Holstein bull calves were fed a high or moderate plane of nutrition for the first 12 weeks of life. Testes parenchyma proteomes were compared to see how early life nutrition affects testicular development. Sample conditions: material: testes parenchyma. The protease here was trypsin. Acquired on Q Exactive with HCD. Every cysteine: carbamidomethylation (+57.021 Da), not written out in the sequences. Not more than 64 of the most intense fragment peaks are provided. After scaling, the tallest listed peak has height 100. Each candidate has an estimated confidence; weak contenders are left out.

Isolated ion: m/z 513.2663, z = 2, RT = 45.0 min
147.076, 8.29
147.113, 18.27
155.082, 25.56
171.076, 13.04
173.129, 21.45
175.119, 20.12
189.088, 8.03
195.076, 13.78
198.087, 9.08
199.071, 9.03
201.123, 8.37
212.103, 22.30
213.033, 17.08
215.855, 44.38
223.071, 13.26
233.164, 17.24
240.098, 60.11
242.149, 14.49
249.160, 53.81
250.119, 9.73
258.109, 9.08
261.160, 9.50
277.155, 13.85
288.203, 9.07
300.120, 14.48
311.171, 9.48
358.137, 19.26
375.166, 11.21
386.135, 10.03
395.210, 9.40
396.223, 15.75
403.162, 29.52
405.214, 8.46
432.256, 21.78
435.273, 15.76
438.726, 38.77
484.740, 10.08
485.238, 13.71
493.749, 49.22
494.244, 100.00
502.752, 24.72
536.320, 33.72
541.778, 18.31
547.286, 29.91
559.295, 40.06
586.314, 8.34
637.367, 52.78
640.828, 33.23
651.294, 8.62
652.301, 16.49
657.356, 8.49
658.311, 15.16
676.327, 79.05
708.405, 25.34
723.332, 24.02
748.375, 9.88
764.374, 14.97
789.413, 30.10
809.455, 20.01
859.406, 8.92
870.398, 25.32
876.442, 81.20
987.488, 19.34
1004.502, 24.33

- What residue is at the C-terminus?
  It is arginine (R).

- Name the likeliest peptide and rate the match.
  #1 ESTATTFLR (99%)

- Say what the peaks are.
  175.119 (y(1)), 189.088 (a(2)), 199.071 (b(2)-H2O), 288.203 (y(2)), 300.120 (b(3)-H2O), 396.223 (y(7)-H2O^2), 435.273 (y(3)), 536.320 (y(4)), 637.367 (y(5)), 708.405 (y(6)), 809.455 (y(7))
Apparently also in the isolation window: EQYLQSIEDREK [z=3] - 147.113 (y(1)), 258.109 (b(2)), 432.256 (y(3)), 547.286 (y(4)), 676.327 (y(5)), 789.413 (y(6)), 876.442 (y(7)), 1004.502 (y(8))